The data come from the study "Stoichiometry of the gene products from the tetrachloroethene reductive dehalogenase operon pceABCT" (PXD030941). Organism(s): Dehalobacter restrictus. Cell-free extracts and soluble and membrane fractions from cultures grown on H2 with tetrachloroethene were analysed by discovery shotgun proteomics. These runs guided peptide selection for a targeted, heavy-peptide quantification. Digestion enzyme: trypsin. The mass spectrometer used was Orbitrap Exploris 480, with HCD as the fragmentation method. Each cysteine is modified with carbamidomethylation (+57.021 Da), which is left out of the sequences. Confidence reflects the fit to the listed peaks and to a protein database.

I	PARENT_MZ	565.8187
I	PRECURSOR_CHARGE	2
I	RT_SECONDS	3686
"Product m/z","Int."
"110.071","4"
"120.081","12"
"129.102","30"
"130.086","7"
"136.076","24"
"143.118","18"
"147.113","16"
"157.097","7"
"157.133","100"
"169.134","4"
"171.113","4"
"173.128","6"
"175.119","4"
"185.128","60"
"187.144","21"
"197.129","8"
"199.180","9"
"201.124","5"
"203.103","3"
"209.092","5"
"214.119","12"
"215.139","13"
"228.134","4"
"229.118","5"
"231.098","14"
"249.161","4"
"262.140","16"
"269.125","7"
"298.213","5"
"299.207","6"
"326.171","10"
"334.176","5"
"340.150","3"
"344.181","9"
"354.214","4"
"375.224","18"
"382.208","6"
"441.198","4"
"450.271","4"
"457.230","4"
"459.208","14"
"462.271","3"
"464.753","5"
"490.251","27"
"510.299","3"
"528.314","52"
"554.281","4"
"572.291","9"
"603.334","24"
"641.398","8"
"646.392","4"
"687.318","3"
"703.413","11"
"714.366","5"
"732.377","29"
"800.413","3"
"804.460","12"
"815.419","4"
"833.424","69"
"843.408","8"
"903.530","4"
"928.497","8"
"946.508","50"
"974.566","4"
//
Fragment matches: 147.113 y1 +K, 262.140 y2 +D, 375.224 y3 +L, 490.251 y4 +D, 603.334 y5 +I, 732.377 y6 +E, 833.424 y7 +T, 946.508 y8 +L, 185.128 b2 +AL, 298.213 b3 +L, 129.102 y1-H2O, 130.086 y1-NH3, 714.366 y6-H2O, 815.419 y7-H2O, 928.497 y8-H2O, 464.753 y8-H2O 2+, 157.133 a2, 187.144 internal LT-CO, 197.129 internal LT-H2O, 201.124 internal ID-CO, 203.103 internal TE-CO, 215.139 internal LT, 229.118 internal ID, 231.098 internal TE, 326.171 internal LTE-H2O, 344.181 internal LTE, 457.230 internal IDLD, 459.208 internal TEID
Leading candidate: ALLTEIDLDK
How sure: confident
Other contenders: none close
Modified residues: none; Elemental formula: C50H87N11O18; Theoretical neutral mass: 1129.6231 Da; Precursor mass error: -0.2 ppm; Organism: Dehalobacter restrictus; Stretches of unproven order: A1-L2
Probably mixed in: EPSLGPVFGVK/2 at m/z 565.32, with 450.271 y4, 646.392 y6, 703.413 y7, 903.530 y9